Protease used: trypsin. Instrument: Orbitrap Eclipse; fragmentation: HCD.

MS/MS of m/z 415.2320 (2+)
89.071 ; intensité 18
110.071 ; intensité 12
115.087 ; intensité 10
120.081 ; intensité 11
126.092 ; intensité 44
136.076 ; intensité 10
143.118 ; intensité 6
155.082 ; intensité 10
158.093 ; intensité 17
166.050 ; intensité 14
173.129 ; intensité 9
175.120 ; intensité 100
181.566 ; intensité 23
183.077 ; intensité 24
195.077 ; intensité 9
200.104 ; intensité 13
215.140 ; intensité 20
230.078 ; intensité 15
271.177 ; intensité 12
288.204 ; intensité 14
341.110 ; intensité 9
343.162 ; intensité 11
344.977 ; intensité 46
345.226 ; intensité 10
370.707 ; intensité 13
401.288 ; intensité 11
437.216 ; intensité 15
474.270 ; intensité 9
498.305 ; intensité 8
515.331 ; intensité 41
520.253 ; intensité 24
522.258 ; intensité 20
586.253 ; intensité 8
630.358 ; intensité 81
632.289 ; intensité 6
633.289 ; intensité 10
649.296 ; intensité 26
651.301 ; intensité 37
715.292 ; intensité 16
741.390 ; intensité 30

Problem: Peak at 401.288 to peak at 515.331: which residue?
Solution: Spacing 114.043 -> asparagine (N), residue mass 114.043.

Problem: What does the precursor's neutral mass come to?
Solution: Applying (m/z − 1.00728) × 2 yields 828.449 Da.

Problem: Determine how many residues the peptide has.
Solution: Length: 7 residues.

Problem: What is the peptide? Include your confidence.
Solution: AQDNLIR
Posterior probability: 99%
Could also be: nothing close

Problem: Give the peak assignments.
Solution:
| m/z | ion |
|---|---|
| 175.120 | y1 +R |
| 288.204 | y2 +I |
| 401.288 | y3 +L |
| 515.331 | y4 +N |
| 630.358 | y5 +D |
| 200.104 | b2 +AQ |
| 158.093 | y1-NH3 |
| 271.177 | y2-NH3 |
| 498.305 | y4-NH3 |
| 741.390 | y6-NH3 |
| 370.707 | y6-H2O++ |
| 183.077 | b2-NH3 |
| 230.078 | int(DN) |
| 343.162 | int(DNL) |